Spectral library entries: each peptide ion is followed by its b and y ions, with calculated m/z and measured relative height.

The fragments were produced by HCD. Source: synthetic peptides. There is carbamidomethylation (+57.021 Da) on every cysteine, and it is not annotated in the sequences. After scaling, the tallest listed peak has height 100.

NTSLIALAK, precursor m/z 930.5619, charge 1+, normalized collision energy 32
402.271=100% [y4]
216.098=81% [b2]
600.335=77% [b6]
416.214=76% [b4]
529.298=56% [b5]
331.234=46% [y3]
515.355=40% [y5]
303.130=27% [b3]
218.150=26% [y2]
713.419=19% [b7]
628.439=13% [y6]
715.471=13% [y7]
147.113=11% [y1]
784.456=10% [b8]
816.519=6% [y8]

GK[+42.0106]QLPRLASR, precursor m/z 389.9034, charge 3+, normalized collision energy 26
470.788=100% [y8(2+)]
406.759=20% [y7(2+)]
350.217=18% [y6(2+)]
228.134=10% [b2]
175.119=2% [y1]
356.193=2% [b3]
301.690=1% [y5(2+)]
446.272=1% [y4]
555.841=1% [y9(2+)]

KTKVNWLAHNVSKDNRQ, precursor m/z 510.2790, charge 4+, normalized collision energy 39
417.220=100% [y3]
747.374=69% [y6]
532.247=49% [y4]
549.276=42% [y9(2+)]
584.794=42% [y10(2+)]
147.076=38% [y1]
960.486=36% [y8]
660.342=25% [y5]
846.443=25% [y7]
641.337=22% [y11(2+)]
230.150=20% [b2]
480.746=15% [y8(2+)]
734.376=9% [y12(2+)]
791.398=9% [y13(2+)]
840.932=9% [y14(2+)]
303.178=7% [y2]
374.191=7% [y6(2+)]
1097.545=7% [y9]
1168.582=7% [y10]
366.520=5% [y9(3+)]
398.224=5% [b10(3+)]
539.811=5% [b9(2+)]
596.833=5% [b10(2+)]
637.338=5% [y16(3+)]
330.675=4% [y5(2+)]
360.210=4% [b9(3+)]
423.725=4% [y7(2+)]
571.356=4% [b5]
603.655=4% [y15(3+)]
757.436=4% [b6]
941.557=4% [b8]
358.245=2% [b3]
390.199=2% [y10(3+)]
457.313=2% [b4]

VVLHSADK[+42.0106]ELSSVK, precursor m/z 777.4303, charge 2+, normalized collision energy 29
621.820=100% [y11(2+)]
1105.573=77% [y10]
678.362=70% [y12(2+)]
1242.632=31% [y11]
199.144=27% [b2]
1018.542=23% [y9]
449.287=20% [b4]
1021.531=16% [b9]
420.245=15% [y4]
147.113=14% [y1]
947.504=13% [y8]
1355.717=13% [y12]
727.896=12% [y13(2+)]
832.477=12% [y7]
511.269=11% [b9(2+)]
536.319=9% [b5]
722.383=9% [b7]
333.213=8% [y3]
533.329=8% [y5]
1134.615=8% [b10]
246.181=7% [y2]
567.811=5% [b10(2+)]
662.372=5% [y6]
312.228=4% [b3]
892.489=4% [b8]
607.356=3% [b6]
611.327=3% [b11(2+)]
1221.647=3% [b11]
1308.679=2% [b12]
1407.748=2% [b13]
446.748=1% [b8(2+)]

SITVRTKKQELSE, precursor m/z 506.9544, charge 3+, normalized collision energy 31
659.870=100% [y11(2+)]
148.060=27% [y1]
586.343=22% [b10(2+)]
235.092=12% [y2]
642.885=12% [b11(2+)]
201.123=11% [b2]
686.401=11% [b12(2+)]
401.239=6% [b4]
609.346=6% [y10(2+)]
716.412=3% [y12(2+)]

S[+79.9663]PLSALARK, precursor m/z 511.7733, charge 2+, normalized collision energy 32
645.404=100% [y6]
428.274=19% [y8(2+)]
558.372=16% [y5]
758.488=12% [y7]
378.142=8% [b3]
487.335=8% [y4]
374.251=5% [y3]
379.748=3% [y7(2+)]
303.214=2% [y2]
323.206=2% [y6(2+)]
855.541=2% [y8]
147.113=1% [y1]
265.058=1% [b2]
438.721=1% [b8(2+)]

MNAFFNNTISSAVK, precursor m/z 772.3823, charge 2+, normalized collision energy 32
246.091=100% [b2]
317.128=95% [b3]
1080.568=73% [y10]
933.500=57% [y9]
491.282=41% [y5]
1227.637=34% [y11]
819.457=29% [y8]
1298.674=18% [y12]
147.113=17% [y1]
705.414=16% [y7]
404.250=15% [y4]
604.366=14% [y6]
246.181=11% [y2]
317.218=9% [y3]
464.196=7% [b4]
614.322=4% [y11(2+)]

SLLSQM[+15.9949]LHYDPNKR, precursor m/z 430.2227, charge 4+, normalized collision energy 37
514.310=100% [y4]
175.119=26% [y1]
792.400=23% [y6]
201.123=22% [b2]
465.233=17% [y7(2+)]
257.658=16% [y4(2+)]
629.337=14% [y5]
929.459=14% [y7]
303.214=7% [y2]
417.257=7% [y3]
595.293=7% [y9(2+)]
521.775=6% [y8(2+)]
702.838=6% [y11(2+)]
1042.543=3% [y8]
651.313=1% [b11(2+)]

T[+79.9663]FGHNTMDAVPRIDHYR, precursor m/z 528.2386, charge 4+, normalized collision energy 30
621.323=100% [y10(2+)]
478.757=70% [y7(2+)]
643.644=50% [y16(3+)]
563.809=44% [y9(2+)]
594.622=24% [y15(3+)]
528.291=22% [y8(2+)]
794.388=22% [y13(2+)]
575.614=21% [y14(3+)]
475.241=18% [y3]
686.843=14% [y11(2+)]
737.367=10% [y12(2+)]
175.119=6% [y1]
319.507=2% [y7(3+)]
376.209=2% [y9(3+)]

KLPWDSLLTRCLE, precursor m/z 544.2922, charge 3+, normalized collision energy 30
678.324=100% [y5]
791.408=70% [y6]
148.060=41% [y1]
727.377=38% [b6]
840.461=37% [b7]
685.866=21% [b11(2+)]
577.276=17% [y4]
396.208=16% [y6(2+)]
640.345=15% [b5]
742.408=13% [b12(2+)]
242.186=10% [b2]
364.192=8% [b6(2+)]
261.145=6% [y2]
605.851=5% [b10(2+)]
695.345=5% [y11(2+)]
904.492=5% [y7]
339.666=3% [y5(2+)]
420.734=3% [b7(2+)]
421.175=3% [y3]
525.318=3% [b4]
953.545=3% [b8]
320.676=2% [b5(2+)]
339.239=2% [b3]
452.750=2% [y7(2+)]
477.276=2% [b8(2+)]
991.524=2% [y8]
263.163=1% [b4(2+)]
527.800=1% [b9(2+)]

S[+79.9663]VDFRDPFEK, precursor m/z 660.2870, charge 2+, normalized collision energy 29
520.277=100% [y4]
469.740=32% [y7(2+)]
800.297=26% [b6]
147.113=19% [y1]
276.155=13% [y2]
527.254=13% [y8(2+)]
576.788=10% [y9(2+)]
938.473=6% [y7]
1044.419=5% [b8]
1053.500=5% [y8]
1173.461=5% [b9]
423.224=4% [y3]
635.304=3% [y5]
382.101=1% [b3]